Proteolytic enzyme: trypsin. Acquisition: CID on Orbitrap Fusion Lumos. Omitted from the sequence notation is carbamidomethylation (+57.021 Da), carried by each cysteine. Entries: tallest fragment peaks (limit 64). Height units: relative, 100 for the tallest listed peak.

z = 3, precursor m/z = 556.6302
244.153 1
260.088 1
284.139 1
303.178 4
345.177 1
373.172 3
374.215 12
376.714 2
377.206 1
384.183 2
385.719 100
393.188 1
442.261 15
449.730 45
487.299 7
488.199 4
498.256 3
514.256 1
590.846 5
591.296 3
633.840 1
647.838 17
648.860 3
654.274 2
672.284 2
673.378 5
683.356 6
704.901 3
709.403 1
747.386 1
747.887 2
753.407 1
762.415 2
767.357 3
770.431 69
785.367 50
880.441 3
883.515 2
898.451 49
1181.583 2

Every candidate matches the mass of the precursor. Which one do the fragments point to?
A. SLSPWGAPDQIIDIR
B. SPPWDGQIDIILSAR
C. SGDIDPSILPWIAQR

Choice C, SGDIDPSILPWIAQR. Matching b and y ions: 0 for A, 0 for B and 19 for C.

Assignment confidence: almost certain, 99%
Assigned peaks: 303.178 (y2) | 374.215 (y3) | 487.299 (y4) | 244.153 (y4^2) | 673.378 (y5) | 770.431 (y6) | 385.719 (y6^2) | 883.515 (y7) | 442.261 (y7^2) | 590.846 (y10^2) | 704.901 (y12^2) | 762.415 (y13^2) | 260.088 (b3) | 373.172 (b4) | 488.199 (b5) | 672.284 (b7) | 785.367 (b8) | 898.451 (b9) | 1181.583 (b11) | 753.407 (y6-NH3) | 377.206 (y6-NH3^2) | 654.274 (b7-H2O) | 767.357 (b8-H2O) | 880.441 (b9-H2O) | 345.177 (a4) | 284.139 (int PW)